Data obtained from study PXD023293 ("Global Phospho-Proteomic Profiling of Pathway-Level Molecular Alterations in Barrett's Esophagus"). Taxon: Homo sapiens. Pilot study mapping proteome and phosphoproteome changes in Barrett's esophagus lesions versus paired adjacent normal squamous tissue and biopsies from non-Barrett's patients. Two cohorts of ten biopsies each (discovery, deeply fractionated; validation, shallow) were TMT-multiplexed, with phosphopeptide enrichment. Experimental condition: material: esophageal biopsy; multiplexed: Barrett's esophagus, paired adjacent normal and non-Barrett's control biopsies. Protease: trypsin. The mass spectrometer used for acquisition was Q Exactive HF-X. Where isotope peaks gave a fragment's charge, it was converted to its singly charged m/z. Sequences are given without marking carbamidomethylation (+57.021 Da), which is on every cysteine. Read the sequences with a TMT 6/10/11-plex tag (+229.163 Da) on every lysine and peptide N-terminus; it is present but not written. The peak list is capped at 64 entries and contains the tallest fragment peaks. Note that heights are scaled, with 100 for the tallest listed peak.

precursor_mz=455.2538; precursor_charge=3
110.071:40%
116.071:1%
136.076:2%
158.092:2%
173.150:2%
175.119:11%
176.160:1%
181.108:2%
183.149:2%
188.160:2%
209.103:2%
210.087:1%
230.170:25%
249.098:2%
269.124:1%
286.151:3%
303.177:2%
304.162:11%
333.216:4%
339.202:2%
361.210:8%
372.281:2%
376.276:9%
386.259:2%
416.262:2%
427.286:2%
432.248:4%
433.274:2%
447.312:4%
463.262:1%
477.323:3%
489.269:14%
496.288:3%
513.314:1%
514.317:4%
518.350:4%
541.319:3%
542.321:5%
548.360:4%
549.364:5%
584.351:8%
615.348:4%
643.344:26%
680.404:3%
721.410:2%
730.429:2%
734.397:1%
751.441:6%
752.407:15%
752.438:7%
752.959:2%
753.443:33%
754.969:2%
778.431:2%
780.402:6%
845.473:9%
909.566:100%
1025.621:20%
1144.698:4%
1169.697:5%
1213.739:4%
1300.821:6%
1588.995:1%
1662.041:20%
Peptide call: MAGPGHAPLQR 99%
Molecular formula: C56[13C]4H99N18[15N]O15S
Theoretical neutral mass: 1362.7393 Da
Precursor mass error: +0.2 ppm
Explained intensity: 38%
Cleavages seen: 10 of 10
From protein: Protein FAM83G (FAM83G, A6ND36)
Taxon: Homo sapiens
Residues the ladder does not order: none
Assigned peaks:
mz,ion
110.071,Imm-H
158.092,y1-17
175.119,y1
230.170,intact tag
286.151,y2-17
303.177,y2
333.216,a1
339.202,int. PLQ
361.210,b1
416.262,y3
432.248,b2
489.269,b3
496.288,y4-17
513.314,y4
584.351,y5
615.348,a5
643.344,b5
721.410,y6
752.407,a6
778.431,y7
780.402,b6